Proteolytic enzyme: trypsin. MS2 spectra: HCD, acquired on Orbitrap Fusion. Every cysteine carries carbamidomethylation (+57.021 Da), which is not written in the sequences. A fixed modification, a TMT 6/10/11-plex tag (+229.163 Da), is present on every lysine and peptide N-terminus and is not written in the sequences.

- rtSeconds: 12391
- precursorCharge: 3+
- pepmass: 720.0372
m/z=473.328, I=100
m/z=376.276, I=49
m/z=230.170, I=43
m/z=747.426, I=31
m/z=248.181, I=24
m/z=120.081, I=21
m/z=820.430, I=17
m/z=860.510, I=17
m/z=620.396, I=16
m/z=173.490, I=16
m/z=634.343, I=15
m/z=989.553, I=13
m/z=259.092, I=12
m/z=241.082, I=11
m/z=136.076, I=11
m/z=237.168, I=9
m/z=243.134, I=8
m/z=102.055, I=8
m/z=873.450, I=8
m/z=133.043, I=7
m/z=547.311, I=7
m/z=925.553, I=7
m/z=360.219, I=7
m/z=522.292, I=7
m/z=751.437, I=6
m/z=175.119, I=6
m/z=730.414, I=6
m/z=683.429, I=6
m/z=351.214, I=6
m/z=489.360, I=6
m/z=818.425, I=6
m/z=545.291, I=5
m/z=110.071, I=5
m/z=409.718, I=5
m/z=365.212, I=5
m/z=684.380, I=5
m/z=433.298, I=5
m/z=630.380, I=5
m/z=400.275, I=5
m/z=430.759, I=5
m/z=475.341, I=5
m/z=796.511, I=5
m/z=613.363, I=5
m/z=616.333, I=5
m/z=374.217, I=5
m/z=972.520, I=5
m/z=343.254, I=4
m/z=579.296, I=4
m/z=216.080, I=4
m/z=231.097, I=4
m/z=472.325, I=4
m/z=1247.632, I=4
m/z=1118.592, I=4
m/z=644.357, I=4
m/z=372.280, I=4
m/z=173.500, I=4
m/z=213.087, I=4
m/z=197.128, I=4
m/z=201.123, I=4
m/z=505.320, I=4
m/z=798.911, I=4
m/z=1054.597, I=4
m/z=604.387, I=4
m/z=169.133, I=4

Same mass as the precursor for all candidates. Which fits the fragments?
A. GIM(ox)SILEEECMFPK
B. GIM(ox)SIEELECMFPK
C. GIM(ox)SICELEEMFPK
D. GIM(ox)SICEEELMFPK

GIM(ox)SILEEECMFPK, labeled A. Tally of matched b and y ions: 13 for A, 11 for B, 9 for C and 9 for D.

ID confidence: high
Fragment matches: 102.055 is imm(E) | 120.081 is imm(F) | 133.043 is imm(C(cam)) | 201.123 is int SI | 230.170 is intact tag | 231.097 is int EE-CO | 237.168 is y2^2 | 241.082 is int EE-H2O | 243.134 is int LE | 259.092 is int EE | 372.280 is a2 | 376.276 is y1 | 400.275 is b2 | 473.328 is y2 | 547.311 is b3 | 616.333 is b4-H2O | 620.396 is y3 | 634.343 is b4 | 683.429 is b5-CH4SO | 747.426 is b5 | 751.437 is y4 | 796.511 is b6-CH4SO | 860.510 is b6 | 925.553 is b7-CH4SO | 989.553 is b7 | 1054.597 is b8-CH4SO | 1118.592 is b8 | 1247.632 is b9